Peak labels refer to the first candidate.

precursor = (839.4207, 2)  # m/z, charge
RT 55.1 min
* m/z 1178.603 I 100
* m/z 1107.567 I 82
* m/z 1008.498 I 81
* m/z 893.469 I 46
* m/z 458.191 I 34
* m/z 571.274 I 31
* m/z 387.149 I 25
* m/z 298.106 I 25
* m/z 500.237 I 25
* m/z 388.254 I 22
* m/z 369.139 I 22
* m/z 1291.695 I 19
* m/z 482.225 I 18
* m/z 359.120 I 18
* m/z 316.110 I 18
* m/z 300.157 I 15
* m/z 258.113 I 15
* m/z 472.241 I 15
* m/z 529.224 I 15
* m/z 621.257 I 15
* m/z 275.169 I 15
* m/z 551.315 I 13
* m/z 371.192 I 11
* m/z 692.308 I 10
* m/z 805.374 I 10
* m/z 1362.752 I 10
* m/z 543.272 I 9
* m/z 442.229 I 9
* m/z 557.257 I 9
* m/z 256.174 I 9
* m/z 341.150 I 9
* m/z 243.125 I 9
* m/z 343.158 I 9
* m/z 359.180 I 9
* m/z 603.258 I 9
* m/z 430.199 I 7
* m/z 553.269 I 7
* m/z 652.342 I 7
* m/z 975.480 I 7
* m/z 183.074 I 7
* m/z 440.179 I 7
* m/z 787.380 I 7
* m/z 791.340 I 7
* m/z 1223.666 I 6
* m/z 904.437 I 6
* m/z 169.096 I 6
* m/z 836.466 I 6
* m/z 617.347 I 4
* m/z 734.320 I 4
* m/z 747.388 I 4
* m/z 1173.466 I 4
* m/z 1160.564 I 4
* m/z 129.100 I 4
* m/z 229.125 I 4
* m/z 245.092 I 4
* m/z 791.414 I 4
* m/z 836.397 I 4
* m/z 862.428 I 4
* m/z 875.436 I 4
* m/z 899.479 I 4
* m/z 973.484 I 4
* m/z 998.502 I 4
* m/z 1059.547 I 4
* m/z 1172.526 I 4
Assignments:
275.169 → y3 +AGK
388.254 → y4 +I
551.315 → y5 +Y
836.466 → y8 +GEV
893.469 → y9 +G
1008.498 → y10 +D
1107.567 → y11 +V
1178.603 → y12 +A
1291.695 → y13 +L
1362.752 → y14 +A
316.110 → b3 +EAD
387.149 → b4 +A
500.237 → b5 +L
571.274 → b6 +A
129.100 → y1-H2O
183.074 → b2-H2O
298.106 → b3-H2O
369.139 → b4-H2O
482.225 → b5-H2O
553.269 → b6-H2O
652.342 → b7-H2O
472.241 → a5
300.157 → internal-DAL
343.158 → internal-AVDG
359.120 → internal-DGGE
371.192 → internal-ADAL
Candidates:
1. EADALAVDGGEVYIAGK, 99%
Modified residues: none
Molecular formula: C73H116N18O27
Calculated mass: 1676.8257 Da
Mass error: +0.7 ppm
Explained intensity: 69%
Cleavages seen: 10 of 16

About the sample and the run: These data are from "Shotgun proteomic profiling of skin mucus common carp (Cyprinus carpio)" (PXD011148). In terms of species, the sample is from Cyprinus carpio. Recorded for this sample: material: skin mucus; treatment: Ichthyophthirius multifiliis exposure by cohabitation; time: 1 day post-exposure; group: exposed 1 day. Cleaved with trypsin. MS/MS acquired on TripleTOF 5600.